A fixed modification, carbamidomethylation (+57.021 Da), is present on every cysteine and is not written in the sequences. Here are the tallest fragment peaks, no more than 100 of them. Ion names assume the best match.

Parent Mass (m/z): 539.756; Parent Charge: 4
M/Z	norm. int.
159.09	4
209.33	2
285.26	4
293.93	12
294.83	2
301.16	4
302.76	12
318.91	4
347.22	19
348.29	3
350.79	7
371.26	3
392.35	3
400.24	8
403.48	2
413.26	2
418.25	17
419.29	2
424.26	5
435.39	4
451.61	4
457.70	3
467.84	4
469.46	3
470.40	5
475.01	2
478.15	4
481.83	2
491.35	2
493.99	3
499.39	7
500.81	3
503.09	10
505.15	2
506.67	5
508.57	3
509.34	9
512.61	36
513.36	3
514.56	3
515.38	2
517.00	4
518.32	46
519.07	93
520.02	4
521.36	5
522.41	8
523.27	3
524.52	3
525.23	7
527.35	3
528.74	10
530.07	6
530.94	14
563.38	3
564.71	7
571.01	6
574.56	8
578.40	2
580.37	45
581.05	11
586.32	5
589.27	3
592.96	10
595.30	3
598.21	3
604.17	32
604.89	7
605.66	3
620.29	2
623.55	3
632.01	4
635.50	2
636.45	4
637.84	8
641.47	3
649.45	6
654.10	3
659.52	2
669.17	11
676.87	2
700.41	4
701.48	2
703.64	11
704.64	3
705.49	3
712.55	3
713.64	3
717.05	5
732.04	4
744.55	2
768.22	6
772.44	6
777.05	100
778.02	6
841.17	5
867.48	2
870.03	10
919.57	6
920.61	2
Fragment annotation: 777.05 -> b14++, 518.32 -> b14+++, 580.37 -> b15+++, 347.22 -> y3, 418.25 -> y4, 302.76 -> y5++, 669.17 -> b12++, 870.03 -> b15++, 400.24 -> y4-H2O, 637.84 -> b17+++, 159.09 -> imm(W), 419.29 -> y4 M+1, 867.48 -> b7
ID: AHWVVHHPGADESEWATAR
Confidence: near certain
Modifications: none | Molecular formula: C96H134N30O28 | Theoretical neutral mass: 2154.9984 Da | Bond coverage: 6 of 18 | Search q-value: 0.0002 | Protein match: Uncharacterized protein (Tb07.13M20.300, Q57YB5) | Location: 915-933 | Observed mass: 2154.995 Da | Residues whose order the peaks leave open: A1-H7, P8-E12, S13-E14, A18-R19

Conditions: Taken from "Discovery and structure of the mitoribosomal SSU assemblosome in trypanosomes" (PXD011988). Organism of origin: Trypanosoma brucei brucei TREU927. Sample conditions: strain: TREU927; material: affinity-purified mitoribosomal small subunit assembly intermediate. Protein cleavage by trypsin. Note that the instrument was LTQ Orbitrap Elite. Fragment masses are of low resolution, good to about 0.5 m/z.